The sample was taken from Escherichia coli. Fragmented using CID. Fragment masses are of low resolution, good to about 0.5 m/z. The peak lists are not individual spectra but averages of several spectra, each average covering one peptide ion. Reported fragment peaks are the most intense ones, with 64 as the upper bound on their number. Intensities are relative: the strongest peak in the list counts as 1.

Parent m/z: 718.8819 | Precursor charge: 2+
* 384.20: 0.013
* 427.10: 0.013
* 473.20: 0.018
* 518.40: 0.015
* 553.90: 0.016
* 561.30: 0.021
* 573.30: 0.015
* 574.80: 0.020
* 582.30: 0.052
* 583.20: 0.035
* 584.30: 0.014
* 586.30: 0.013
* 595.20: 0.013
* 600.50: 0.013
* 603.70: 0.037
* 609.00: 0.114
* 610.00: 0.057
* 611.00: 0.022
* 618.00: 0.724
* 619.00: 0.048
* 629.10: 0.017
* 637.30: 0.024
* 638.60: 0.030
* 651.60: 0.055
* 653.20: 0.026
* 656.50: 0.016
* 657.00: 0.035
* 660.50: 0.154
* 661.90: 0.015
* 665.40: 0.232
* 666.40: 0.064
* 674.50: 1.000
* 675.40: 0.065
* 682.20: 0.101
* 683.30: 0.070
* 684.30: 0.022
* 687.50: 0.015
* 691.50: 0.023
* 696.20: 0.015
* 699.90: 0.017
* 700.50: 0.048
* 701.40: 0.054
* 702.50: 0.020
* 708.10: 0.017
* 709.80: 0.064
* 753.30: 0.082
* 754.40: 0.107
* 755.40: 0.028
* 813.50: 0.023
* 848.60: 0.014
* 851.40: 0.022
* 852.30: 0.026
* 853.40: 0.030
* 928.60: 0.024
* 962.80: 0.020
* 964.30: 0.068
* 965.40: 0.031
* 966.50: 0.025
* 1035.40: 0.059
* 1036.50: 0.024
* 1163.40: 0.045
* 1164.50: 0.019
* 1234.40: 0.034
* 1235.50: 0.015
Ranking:
1. C[+57.0215]EHPITLLAQALA | 99%
PTMs: carbamidomethylation on C1
Formula: C63H105N17O19S
Intensity explained: 59%
Backbone bonds with an ion: 7 of 12
Source protein: Anaerobic glycerol-3-phosphate dehydrogenase subunit C (glpC, P0A996)
Position in protein: 384-396
Taxon: Escherichia coli
Order not fixed by the main ion series: C1-I5, T6-L7
Annotated peaks: 637.30 b5 | 851.40 b7 | 964.30 b8 | 1035.40 b9 | 1163.40 b10 | 1234.40 b11 | 618.00 b11^2 | 674.50 b12^2 | 682.20 y7-NH3 | 665.40 b12-H2O^2 | 709.80 p-H2O^2 | 965.40 b8 M+1 | 1036.50 b9 M+1 | 1164.50 b10 M+1 | 1235.50 b11 M+1